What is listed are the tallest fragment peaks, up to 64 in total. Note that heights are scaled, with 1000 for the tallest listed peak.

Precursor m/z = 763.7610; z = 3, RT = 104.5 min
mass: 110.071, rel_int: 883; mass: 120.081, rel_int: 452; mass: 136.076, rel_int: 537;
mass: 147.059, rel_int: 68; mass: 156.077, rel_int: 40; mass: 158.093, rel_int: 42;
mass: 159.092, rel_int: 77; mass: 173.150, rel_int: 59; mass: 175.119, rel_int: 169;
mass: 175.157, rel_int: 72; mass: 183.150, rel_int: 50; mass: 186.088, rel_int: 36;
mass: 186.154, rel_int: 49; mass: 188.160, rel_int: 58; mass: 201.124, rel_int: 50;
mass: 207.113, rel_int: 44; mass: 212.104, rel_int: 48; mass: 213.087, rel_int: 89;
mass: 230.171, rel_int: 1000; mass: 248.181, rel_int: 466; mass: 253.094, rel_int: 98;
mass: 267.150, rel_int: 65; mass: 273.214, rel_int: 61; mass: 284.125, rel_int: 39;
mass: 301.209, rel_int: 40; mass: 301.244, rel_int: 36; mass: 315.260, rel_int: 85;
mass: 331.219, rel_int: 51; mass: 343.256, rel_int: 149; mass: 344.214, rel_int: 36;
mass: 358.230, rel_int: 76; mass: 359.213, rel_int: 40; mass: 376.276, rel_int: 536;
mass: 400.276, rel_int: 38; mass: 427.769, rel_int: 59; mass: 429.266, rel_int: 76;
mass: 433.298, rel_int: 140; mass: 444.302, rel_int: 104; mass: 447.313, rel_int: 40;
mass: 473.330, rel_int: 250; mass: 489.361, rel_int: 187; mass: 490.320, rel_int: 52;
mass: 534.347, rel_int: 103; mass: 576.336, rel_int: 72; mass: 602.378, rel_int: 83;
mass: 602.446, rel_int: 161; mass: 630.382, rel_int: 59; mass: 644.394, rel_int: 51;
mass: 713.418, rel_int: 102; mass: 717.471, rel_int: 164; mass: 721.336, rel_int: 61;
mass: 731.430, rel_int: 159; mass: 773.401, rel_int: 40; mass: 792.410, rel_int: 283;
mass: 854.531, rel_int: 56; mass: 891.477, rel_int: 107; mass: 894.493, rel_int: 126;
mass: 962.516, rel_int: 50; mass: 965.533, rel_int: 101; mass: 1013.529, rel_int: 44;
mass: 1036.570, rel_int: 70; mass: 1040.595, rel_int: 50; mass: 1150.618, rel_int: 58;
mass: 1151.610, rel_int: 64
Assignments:
110.071 imm H
136.076 imm Y
158.093 internal AN-CO
159.092 imm W
186.088 internal AN
230.171 intact tag
253.094 internal HD
315.260 a1
343.256 b1
376.276 y1
427.769 y5 2+
444.302 b2
489.361 y2
602.446 y3
630.382 b3
713.418 b4-H2O
717.471 y4
731.430 b4
854.531 y5
894.493 b5
965.533 b6
1036.570 b7
1040.595 y7
1150.618 b8
Best match: (+229.16)-LTWTYAANVGEHDLLK(+229.16) [secure]
Formula: C100[13C]8H167N23[15N]2O29
Error: +1.8 ppm
Organism: Homo sapiens

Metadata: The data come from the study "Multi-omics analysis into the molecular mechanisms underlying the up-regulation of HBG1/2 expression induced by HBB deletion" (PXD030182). The material is from Homo sapiens. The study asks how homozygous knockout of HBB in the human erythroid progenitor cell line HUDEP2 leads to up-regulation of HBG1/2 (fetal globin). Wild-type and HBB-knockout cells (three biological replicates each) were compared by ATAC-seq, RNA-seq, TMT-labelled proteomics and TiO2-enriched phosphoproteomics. Sample conditions: strain: HUDEP2; material: cells; mixed conditions: wild type and HBB knockout. The peptides come from proteins digested with trypsin. Mass spectrometer: LTQ Orbitrap. Fragmentation method: HCD.